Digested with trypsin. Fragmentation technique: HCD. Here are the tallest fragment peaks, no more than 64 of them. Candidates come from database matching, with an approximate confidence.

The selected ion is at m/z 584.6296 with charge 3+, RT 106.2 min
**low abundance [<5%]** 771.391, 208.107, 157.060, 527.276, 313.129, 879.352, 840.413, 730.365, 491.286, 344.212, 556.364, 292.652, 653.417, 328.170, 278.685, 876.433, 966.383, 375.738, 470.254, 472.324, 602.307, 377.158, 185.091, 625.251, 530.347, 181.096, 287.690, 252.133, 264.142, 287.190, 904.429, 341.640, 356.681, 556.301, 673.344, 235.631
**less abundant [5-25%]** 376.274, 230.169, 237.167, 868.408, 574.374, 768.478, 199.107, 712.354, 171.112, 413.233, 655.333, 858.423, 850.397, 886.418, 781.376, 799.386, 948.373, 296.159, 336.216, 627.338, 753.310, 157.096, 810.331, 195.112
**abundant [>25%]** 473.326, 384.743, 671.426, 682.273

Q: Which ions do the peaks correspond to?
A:
mz,ion
473.326,y2
384.743,y5^2+
671.426,y4
682.273,b6
376.274,y1
230.169,tag ion
237.167,y2^2+
574.374,y3
768.478,y5
199.107,int PT
712.354,b8-H3PO4
171.112,int PT-CO
413.233,b3-H3PO4
655.333,b7-H3PO4
886.418,b10-H3PO4
799.386,b9-H3PO4
296.159,int PPT
336.216,y4^2+
753.310,b7
157.096,int SP-CO
810.331,b8
195.112,int PP
527.276,b5-H3PO4
879.352,b9-H2O
344.212,b2
556.364,y3-H2O
653.417,y4-H2O
278.685,y3-H2O^2+
876.433,p^2+
966.383,b10-H2O
375.738,y5-H2O^2+
470.254,b4-H3PO4
185.091,int SP
625.251,b5
181.096,int PT-H2O
287.690,y3^2+
287.190,b1

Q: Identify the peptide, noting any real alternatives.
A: (+229.16)-GGS(+79.97)GGGAGSSPPTPK(+229.16), almost certain